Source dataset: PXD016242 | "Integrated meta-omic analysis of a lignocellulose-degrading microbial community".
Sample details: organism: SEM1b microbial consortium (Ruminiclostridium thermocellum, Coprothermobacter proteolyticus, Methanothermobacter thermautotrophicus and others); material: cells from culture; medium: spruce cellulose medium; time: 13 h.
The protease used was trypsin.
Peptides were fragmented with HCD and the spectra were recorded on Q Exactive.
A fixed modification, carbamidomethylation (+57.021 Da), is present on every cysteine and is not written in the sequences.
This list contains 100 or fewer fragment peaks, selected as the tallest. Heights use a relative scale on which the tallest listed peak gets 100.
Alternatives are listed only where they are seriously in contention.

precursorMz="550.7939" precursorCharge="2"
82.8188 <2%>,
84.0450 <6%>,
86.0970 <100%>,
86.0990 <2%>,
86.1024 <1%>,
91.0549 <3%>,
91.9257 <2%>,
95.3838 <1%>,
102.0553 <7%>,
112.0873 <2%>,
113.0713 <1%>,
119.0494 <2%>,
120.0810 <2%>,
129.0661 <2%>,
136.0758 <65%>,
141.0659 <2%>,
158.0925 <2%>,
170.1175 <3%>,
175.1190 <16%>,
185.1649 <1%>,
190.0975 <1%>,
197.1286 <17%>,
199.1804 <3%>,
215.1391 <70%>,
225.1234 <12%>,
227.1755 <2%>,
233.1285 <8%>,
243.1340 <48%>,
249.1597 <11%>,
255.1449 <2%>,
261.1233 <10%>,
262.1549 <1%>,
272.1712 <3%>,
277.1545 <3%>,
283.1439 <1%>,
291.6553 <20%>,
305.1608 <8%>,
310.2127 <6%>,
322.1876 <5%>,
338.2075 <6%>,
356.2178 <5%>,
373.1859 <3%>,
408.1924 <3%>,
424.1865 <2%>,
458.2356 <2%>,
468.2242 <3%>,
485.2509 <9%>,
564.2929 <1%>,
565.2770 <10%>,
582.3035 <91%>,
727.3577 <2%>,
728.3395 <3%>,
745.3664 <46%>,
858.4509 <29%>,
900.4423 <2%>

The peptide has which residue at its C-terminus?
Residue: arginine (R).

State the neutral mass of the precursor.
That works out to 1099.573 Da: (m/z − 1.00728) × 2.

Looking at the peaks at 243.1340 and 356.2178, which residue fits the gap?
A gap of 113.0838 fits leucine or isoleucine (L/I), residue mass 113.0841.

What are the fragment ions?
175.1190 y1
322.1876 y2
485.2509 y3
582.3035 y4
291.6553 y4^2+
745.3664 y5
373.1859 y5^2+
858.4509 y6
243.1340 b2
356.2178 b3
158.0925 y1-NH3
305.1608 y2-NH3
468.2242 y3-NH3
564.2929 y4-H2O
565.2770 y4-NH3
283.1439 y4-NH3^2+
728.3395 y5-NH3
225.1234 b2-H2O
338.2075 b3-H2O
102.0553 a1
215.1391 a2
199.1804 int(LI-CO)
227.1755 int(LI)
233.1285 int(YP-CO)
249.1597 int(IY-CO)
261.1233 int(YP)
277.1545 int(IY)
408.1924 int(PYF)
424.1865 int(YPY)
84.0450 imm(E-H2O)
86.0970 imm(L/I)
112.0873 imm(R-NH3)
120.0810 imm(F)
136.0758 imm(Y)

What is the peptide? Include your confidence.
{"ELIYPYFR": "99%"}

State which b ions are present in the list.
b2 and b3.